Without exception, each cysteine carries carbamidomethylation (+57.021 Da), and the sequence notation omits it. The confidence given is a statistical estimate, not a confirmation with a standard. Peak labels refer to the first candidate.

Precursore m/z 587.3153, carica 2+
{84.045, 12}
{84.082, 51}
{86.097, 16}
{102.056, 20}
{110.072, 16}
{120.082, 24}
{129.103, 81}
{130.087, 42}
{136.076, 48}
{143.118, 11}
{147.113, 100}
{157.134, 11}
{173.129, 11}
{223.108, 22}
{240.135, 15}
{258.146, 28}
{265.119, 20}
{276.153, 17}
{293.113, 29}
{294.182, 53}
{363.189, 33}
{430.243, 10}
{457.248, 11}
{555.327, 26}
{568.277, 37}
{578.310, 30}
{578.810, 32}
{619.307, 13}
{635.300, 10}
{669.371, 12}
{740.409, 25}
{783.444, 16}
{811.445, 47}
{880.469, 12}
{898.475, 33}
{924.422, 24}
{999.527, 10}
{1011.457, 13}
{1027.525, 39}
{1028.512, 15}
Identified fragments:
  84.045 imm E-H2O
  84.082 imm K-NH3
  86.097 imm L/I
  102.056 imm E
  129.103 y1-H2O
  130.087 y1-NH3
  147.113 y1
  157.134 a2
  258.146 y2-H2O
  276.153 y2
  363.189 y3
  555.327 b5
  578.310 precursor-H2O++
  578.810 precursor-H2O++ iso1
  619.307 y6
  669.371 b6
  740.409 b7
  811.445 b8
  880.469 b9-H2O
  898.475 b9
  999.527 a10
  1027.525 b10
Plausible peptides:
- ALRVDNAASEK [99%]
Modifications: none | Precursor mass error: +0.9 ppm

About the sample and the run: The analysed material came from Mus musculus. Conditions of this sample: material: primary hepatocytes; genotype: liver-specific Cluh knockout. The peptides come from proteins digested with trypsin. Instrument used: Q Exactive. Fragmentation used: HCD.